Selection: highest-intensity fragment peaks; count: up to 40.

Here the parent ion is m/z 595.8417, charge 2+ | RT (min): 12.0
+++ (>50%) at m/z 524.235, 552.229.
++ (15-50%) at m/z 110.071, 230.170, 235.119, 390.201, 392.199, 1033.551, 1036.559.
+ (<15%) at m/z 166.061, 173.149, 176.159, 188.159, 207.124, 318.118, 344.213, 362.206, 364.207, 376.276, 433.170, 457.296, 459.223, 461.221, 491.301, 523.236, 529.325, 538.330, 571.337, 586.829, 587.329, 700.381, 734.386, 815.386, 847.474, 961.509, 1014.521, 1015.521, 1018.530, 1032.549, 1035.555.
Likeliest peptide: [TMT6plex]-NLGGEDK[TMT6plex] (0.70)
Neutral mass: 1189.669 Da
Peak labels:
cleaved tag: 230.170
parent-17(2+): 587.329
parent-18(2+): 586.829
b1: 344.213
y2: 491.301
b5: 700.381
y5: 734.386
y6: 847.474
b2: 457.296
b4: 571.337
y1: 376.276

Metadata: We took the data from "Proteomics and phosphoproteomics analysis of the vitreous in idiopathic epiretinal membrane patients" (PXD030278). Sample from Homo sapiens. Sample conditions: material: vitreous humor. Enzymatic digestion was performed using trypsin. Spectra were recorded on Orbitrap Exploris 480 using HCD fragmentation.